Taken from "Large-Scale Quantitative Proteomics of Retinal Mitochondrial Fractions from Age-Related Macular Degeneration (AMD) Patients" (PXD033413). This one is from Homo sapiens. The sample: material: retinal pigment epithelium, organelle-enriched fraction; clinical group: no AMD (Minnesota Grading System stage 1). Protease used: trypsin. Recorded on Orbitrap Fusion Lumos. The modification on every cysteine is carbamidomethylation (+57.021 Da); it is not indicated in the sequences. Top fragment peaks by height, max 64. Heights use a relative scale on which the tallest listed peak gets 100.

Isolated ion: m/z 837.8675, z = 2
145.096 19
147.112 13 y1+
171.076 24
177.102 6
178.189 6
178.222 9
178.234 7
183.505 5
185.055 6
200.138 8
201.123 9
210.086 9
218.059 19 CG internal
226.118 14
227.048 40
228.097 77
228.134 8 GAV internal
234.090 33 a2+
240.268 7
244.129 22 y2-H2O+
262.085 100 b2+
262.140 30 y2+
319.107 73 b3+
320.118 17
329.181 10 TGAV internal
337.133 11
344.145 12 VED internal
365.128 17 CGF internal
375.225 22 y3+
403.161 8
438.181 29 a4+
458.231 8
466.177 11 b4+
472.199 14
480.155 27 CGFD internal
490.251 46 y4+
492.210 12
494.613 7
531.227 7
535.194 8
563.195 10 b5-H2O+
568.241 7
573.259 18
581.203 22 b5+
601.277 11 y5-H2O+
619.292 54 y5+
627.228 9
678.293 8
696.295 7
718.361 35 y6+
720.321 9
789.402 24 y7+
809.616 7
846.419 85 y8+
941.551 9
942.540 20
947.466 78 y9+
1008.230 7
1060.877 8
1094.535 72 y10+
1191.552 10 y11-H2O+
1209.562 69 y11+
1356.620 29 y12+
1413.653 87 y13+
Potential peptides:
* TCGFDFTGAVEDIS(fo)K	very likely
Mods: formylation on S14
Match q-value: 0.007
From protein: Aspartate aminotransferase, mitochondrial (GOT2, P00505)
Residues: 186-200
Species: Homo sapiens
Precursor neutral mass: 1673.720 Da
Order taken from the database: T1-C2